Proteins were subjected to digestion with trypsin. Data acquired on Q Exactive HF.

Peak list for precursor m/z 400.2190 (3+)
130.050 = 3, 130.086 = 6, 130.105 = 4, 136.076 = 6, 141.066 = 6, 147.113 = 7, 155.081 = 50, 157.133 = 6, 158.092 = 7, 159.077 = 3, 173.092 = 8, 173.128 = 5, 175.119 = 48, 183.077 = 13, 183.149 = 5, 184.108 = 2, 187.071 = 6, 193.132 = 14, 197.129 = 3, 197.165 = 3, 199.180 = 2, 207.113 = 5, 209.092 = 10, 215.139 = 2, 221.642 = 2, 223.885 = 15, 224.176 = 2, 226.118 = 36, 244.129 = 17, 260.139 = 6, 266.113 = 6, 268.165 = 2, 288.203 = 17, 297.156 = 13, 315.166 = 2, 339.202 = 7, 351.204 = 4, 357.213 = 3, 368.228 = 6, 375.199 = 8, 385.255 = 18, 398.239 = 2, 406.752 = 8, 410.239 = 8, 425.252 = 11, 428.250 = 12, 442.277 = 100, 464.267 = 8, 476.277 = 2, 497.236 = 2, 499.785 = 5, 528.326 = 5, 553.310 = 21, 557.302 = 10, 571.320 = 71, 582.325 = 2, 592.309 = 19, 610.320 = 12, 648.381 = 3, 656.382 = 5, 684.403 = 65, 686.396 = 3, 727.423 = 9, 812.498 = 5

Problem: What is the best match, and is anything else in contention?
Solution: EAADKLEGPLR
ID confidence: very strong

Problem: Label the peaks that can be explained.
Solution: 155.08 -> internal-GP | 158.09 -> y1-NH3 | 159.08 -> internal-AD-CO | 173.09 -> a2 | 175.12 -> y1 | 183.08 -> b2-H2O | 187.07 -> internal-AD | 193.13 -> y3²⁺ | 221.64 -> y4²⁺ | 244.13 -> a3 | 268.17 -> internal-GPL | 288.20 -> y2 | 315.17 -> internal-ADK | 357.21 -> internal-DKL | 368.23 -> y3-NH3 | 385.26 -> y3 | 398.24 -> y7-NH3²⁺ | 406.75 -> y7²⁺ | 425.25 -> y4-NH3 | 428.25 -> internal-ADKL | 442.28 -> y4 | 464.27 -> y8²⁺ | 497.24 -> b5-H2O | 499.79 -> y9²⁺ | 553.31 -> y5-H2O | 571.32 -> y5 | 610.32 -> b6-H2O | 684.40 -> y6 | 812.50 -> y7

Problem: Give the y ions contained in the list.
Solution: y1, y2, y3, y4, y5, y6, y7, y8 and y9.

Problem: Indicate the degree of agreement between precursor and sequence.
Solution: Theoretical m/z 400.2191; mass error -0.2 ppm.

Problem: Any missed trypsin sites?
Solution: Missed cleavage count: 1; located after K5.

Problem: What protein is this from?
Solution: magnesium-protoporphyrin IX monomethyl ester (oxidative) cyclase (KK1_018640, A0A151TAJ7), residues 133 to 143.